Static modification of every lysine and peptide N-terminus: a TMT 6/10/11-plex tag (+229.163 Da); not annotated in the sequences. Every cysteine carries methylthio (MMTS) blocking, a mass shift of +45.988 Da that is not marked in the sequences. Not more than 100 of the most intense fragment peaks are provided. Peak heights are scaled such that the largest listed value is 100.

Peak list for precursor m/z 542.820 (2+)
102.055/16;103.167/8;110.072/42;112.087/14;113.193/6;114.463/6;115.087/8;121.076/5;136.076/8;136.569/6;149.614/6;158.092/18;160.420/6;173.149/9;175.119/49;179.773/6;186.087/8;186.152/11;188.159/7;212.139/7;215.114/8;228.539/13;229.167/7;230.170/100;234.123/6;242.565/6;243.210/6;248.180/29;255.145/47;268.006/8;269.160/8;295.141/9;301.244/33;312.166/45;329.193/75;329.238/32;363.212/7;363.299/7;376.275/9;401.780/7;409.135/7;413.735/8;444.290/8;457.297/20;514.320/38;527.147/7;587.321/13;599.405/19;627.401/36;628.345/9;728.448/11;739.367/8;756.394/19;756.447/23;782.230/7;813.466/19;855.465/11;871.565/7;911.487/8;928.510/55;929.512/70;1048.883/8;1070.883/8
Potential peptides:
- VQGLEGPR [99%]
Modifications: only the fixed ones
Monoisotopic mass: 1083.6239 Da
Intensity explained: 57%
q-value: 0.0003
Protein: Nestin (NES, G1SFG7)
Residues: 1012-1019
Measured neutral mass: 1083.625 Da
Order taken from the database: none
Identified fragments: 230.170 [whole tag], 329.193 [y3], 175.119 [y1], 255.145 [y2-NH3], 312.166 [y3-NH3], 514.320 [b3], 627.401 [b4], 301.244 [a1], 329.238 [b1], 756.447 [b5], 457.297 [b2], 756.394 [y7], 813.466 [b6], 599.405 [a4], 158.092 [y1-NH3], 102.055 [Imm-E], 112.087 [Imm-R-NH3], 728.448 [a5], 628.345 [y6], 186.087 [int. QG], 739.367 [y7-NH3]

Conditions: The sample comes from Oryctolagus cuniculus. Experimental condition: strain: New Zealand White; material: left ventricular myocardium; tmt channels: daunorubicin-treated and saline control, 3 animals each. The protein sample was treated with trypsin for digestion. Recorded with HCD fragmentation (instrument: Q Exactive).